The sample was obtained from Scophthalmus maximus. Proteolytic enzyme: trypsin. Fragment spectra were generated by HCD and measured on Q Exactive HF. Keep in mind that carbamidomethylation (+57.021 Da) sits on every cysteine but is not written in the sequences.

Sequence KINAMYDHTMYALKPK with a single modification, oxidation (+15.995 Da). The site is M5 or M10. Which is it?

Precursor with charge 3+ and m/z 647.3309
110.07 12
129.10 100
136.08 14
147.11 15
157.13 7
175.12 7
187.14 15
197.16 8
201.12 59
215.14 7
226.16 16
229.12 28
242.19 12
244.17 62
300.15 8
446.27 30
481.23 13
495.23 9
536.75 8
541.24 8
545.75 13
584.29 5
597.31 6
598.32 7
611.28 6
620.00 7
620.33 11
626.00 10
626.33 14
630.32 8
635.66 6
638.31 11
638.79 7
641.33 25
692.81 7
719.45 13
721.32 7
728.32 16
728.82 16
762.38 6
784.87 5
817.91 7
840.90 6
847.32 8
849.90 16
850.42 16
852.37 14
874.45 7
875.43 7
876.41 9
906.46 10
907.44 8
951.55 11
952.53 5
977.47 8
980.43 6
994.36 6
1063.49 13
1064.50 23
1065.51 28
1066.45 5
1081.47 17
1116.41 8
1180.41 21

M5 is the modified position, so the peptide reads KINAM[Oxidation]YDHTMYALKPK. M5 fits b8++ at 495.23, b9++ at 545.75 and y8 at 951.55; the alternative, M10, fails to.

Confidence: 99%
Peak assignments: {"y1": 147.11, "y2": 244.17, "y6": 719.45, "y8": 951.55, "y14++": 849.90, "y15++": 906.46, "b2": 242.19, "b8++": 495.23, "b9++": 545.75, "b10++": 611.28, "b11++": 692.81, "b12++": 728.32, "b13++": 784.87, "y1-H2O": 129.10, "y2-H2O": 226.16, "y14-CH4SO++": 817.91, "y14-H2O++": 840.90, "y15-CH4SO++": 874.45, "b9-H2O++": 536.75, "precursor-CH4SO+++": 626.00, "precursor-H2O+++": 641.33, "H immonium": 110.07, "Y immonium": 136.08, "precursor-CH4SO+++ isotope": 626.33, "b12++ isotope": 728.82}